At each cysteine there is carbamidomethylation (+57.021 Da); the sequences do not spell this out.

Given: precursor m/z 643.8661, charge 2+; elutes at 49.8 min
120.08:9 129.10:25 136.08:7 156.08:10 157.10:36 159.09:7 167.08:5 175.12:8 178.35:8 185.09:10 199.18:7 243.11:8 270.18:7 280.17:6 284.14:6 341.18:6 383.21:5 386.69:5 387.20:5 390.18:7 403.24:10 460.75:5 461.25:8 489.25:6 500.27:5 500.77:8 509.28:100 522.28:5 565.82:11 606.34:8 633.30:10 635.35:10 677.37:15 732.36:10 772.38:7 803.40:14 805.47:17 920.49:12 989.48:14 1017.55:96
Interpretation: (+43.01)-LIPDKANLGFR
Estimated confidence: 85%
Modified residues: carbamylation on the N-terminus
Formula: C58H95N17O16
Precursor mass error: +2.6 ppm
Bonds covered: 7 of 10
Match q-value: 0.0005
Observed mass: 1285.718 Da
Residues the ladder does not order: N7-F10
Fragment annotation:
120.08 9 immonium F
129.10 25 a1
136.08 7 unknown
156.08 10 unknown
157.10 36 b1
159.09 7 unknown
167.08 5 unknown
175.12 8 y1
178.35 8 unknown
185.09 10 unknown
199.18 7 unknown
243.11 8 unknown
270.18 7 b2
280.17 6 unknown
284.14 6 unknown
341.18 6 int(PDK)
383.21 5 unknown
386.69 5 unknown
387.20 5 unknown
390.18 7 unknown
403.24 10 y7^2
460.75 5 y8^2
461.25 8 unknown
489.25 6 unknown
500.27 5 y9-18^2
500.77 8 y9-17^2
509.28 100 y9^2
522.28 5 unknown
565.82 11 y10^2
606.34 8 y5
633.30 10 unknown
635.35 10 parent-17^2
677.37 15 y6
732.36 10 unknown
772.38 7 unknown
803.40 14 unknown
805.47 17 y7
920.49 12 y8
989.48 14 unknown
1017.55 96 y9

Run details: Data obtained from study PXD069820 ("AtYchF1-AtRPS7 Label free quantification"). The specimen is from Arabidopsis thaliana. Experimental condition: material: whole seedlings; time: 11 days old. Proteins were subjected to digestion with trypsin. Fragmentation by HCD; spectra measured on Orbitrap Fusion Lumos.